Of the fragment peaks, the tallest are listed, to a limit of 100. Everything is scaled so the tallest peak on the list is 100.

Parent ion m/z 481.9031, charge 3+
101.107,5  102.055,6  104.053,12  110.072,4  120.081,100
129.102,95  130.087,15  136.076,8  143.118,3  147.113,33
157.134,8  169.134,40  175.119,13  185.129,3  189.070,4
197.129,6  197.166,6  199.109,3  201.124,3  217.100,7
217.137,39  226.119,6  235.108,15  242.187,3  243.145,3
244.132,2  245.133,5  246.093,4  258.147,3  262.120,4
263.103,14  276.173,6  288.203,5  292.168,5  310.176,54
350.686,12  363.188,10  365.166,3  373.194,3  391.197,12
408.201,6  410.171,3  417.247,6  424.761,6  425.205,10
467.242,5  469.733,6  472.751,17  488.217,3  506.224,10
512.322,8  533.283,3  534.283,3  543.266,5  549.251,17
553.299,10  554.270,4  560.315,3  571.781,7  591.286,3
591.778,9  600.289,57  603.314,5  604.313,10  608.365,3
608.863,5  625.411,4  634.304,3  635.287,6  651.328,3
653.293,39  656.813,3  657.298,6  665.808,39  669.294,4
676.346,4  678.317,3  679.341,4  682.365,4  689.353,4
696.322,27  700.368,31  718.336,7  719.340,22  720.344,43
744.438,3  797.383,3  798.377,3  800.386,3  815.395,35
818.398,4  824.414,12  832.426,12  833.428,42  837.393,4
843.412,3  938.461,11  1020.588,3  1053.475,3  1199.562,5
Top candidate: IMGGFNKFGESEK 0.99
Modifications: none | Protein: ABC transporter ATPase subunit (MMP0272, Q6M0J8) | Measured neutral mass: 1442.687 Da | Residues the ladder does not order: G9-E10, S11-E12
Assignments: y1 +K = 147.113, y3 +SE = 363.188, y5 +GE = 549.251, y6 +F = 696.322, y7 +K = 824.414, y8 +N = 938.461, y8 2+ = 469.733, y9 2+ +F = 543.266, y10 2+ +G = 571.781, y11 +G = 1199.562, y11 2+ = 600.289, y12 2+ +M = 665.808, b2 +IM = 245.133, y1-H2O = 129.102, y1-NH3 = 130.087, y2-H2O = 258.147, y6-H2O = 678.317, y11-H2O 2+ = 591.286, y11-NH3 2+ = 591.778, y12-NH3 2+ = 657.298, a2 = 217.137, internal MGG = 246.093, internal GGF = 262.120, imm. K = 101.107, imm. E = 102.055, imm. M = 104.053, imm. F = 120.081

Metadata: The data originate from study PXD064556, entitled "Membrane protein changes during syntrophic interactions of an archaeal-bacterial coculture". Species listed for the study: Nitratidesulfovibrio vulgaris str. Hildenborough and Methanococcus maripaludis S2. The sample: treatment: monoculture; material: whole cells; medium: CCMA medium, anaerobic, 37 °C; time: stationary phase. Proteolysis was carried out with trypsin. Note that the data were acquired on Orbitrap Exploris 480 with HCD fragmentation.